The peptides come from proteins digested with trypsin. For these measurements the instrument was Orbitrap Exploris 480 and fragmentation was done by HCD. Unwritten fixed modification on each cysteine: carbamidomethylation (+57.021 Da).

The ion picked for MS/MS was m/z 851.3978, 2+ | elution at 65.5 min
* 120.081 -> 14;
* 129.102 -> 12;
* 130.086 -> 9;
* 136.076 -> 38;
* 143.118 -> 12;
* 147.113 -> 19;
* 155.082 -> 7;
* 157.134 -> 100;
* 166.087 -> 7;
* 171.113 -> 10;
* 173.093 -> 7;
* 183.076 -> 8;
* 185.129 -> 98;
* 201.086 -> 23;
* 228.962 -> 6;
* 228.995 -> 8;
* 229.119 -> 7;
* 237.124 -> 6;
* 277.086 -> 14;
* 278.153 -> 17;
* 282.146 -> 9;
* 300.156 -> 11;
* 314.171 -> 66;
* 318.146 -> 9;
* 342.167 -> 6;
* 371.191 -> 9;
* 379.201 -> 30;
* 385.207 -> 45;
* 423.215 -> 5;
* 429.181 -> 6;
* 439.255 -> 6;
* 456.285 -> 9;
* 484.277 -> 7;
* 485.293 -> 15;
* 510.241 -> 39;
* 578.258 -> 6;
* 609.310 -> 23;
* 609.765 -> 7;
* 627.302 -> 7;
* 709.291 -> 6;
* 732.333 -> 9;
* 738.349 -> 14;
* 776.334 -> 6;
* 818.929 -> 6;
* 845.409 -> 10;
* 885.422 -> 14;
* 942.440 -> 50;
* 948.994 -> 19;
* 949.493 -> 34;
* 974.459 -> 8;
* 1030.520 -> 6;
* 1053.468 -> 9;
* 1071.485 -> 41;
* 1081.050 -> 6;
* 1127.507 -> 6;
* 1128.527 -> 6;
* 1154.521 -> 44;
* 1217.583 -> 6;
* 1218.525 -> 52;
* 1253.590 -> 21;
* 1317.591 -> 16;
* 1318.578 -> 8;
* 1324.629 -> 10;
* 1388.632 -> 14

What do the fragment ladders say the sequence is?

Given a precursor m/z of 851.3978 and a charge of 2+, the neutral mass equals 1700.781 Da.

y series, reading in from the C-terminus, initial value water plus a proton (19.018):
y1 147.113: +128.095 = K
y2 278.153: +131.040 = M
y3 379.201: +101.048 = T
y4 510.241: +131.040 = M
y5 609.310: +99.069 = V
y6 738.349: +129.039 = E
y7 885.422: +147.073 = F
y8 942.440: +57.018 = G
y9 1071.485: +129.045 = E
y10 1218.525: +147.040 = M(+15.99)
y11 1317.591: +99.066 = V
y12 1388.632: +71.041 = A
From: last y ion; to: whole peptide (MH+); difference: 313.16 = an unresolved gap

Reading from the N-terminal end, the b series starts at a proton (1.007):
b2 185.129: +184.122 = perhaps A + L/I (order unknown)
b3 314.171: +129.042 = E
b4 385.207: +71.036 = A
b5 484.277: +99.070 = V

Reading, N- to C-terminus: [gap 184.122]EAVM[Oxidation]EGFEVMTMK (unresolved stretches are given as masses).

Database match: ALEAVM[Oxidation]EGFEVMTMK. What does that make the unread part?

AL weighs 184.121, for the gap of 184.122.
Calculated mass 1700.782 Da; observed 1700.781 Da.

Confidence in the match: 99%
Matched peaks: a2 157.13 | b2 185.13 | b3 314.17 | y10 1218.53 | y8 942.44 | b4 385.21 | y10-CH4SO 1154.52 | y9 1071.49 | y4 510.24 | y3 379.20 | int EA 201.09 | y5 609.31 | y11-CH4SO 1253.59 | y1 147.11 | y2 278.15 | y11 1317.59 | y12 1388.63 | immonium F 120.08 | y6 738.35 | y7 885.42 | int M[Oxidation]E 277.09 | y1-H2O 129.10 | int AV-CO 143.12 | int EAV 300.16 | y12-CH4SO 1324.63 | int AV 171.11 | a5 456.29 | y9-H2O 1053.47 | int EAV-H2O 282.15 | int AVM[Oxidation] 318.15 | y1-NH3 130.09 | int EA-H2O 183.08 | y10++ 609.77 | b5 484.28 | int EA-CO 173.09 | int EV 229.12